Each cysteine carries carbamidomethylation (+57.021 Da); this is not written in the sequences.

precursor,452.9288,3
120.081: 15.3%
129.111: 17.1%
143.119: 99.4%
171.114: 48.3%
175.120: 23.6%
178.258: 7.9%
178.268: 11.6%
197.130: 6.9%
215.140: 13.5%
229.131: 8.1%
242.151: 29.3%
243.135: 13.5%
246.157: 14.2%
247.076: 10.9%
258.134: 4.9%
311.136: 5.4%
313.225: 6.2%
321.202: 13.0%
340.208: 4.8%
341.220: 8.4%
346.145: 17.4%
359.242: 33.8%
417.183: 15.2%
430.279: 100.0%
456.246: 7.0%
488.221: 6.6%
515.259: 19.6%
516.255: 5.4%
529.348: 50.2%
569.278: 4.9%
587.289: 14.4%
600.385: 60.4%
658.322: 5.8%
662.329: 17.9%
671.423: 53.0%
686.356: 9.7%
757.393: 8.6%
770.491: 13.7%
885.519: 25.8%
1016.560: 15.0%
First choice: GLAVMDVAAVALAR - confident
Error: +3.7 ppm | Intensity explained: 79% | Backbone bonds with an ion: 12 of 13 | Taxon: Rhizobium etli
Assigned peaks:
| m/z | ion |
|---|---|
| 175.120 | y1 |
| 246.157 | y2 |
| 359.242 | y3 |
| 430.279 | y4 |
| 529.348 | y5 |
| 600.385 | y6 |
| 671.423 | y7 |
| 770.491 | y8 |
| 885.519 | y9 |
| 1016.560 | y10 |
| 171.114 | b2 |
| 242.151 | b3 |
| 341.220 | b4 |
| 587.289 | b6 |
| 686.356 | b7 |
| 757.393 | b8 |
| 229.131 | y2-NH3 |
| 569.278 | b6-H2O |
| 143.119 | a2 |
| 313.225 | a4 |
| 247.076 | internal MD |
| 346.145 | internal VMD |
| 417.183 | internal AVMD |

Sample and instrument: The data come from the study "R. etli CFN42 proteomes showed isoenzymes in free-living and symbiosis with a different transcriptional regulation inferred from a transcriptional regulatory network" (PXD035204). This one is from Rhizobium etli CFN 42. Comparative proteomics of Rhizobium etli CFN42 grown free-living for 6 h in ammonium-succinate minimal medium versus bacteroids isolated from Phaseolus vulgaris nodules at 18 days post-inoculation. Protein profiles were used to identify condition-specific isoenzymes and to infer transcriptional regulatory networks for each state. Sample conditions: strain: CFN42; material: bacteroids from root nodules; setting: symbiosis with Phaseolus vulgaris; time: 18 days post-inoculation. Digestion of the proteins employed trypsin. The spectra come from LTQ, and fragmentation was by HCD.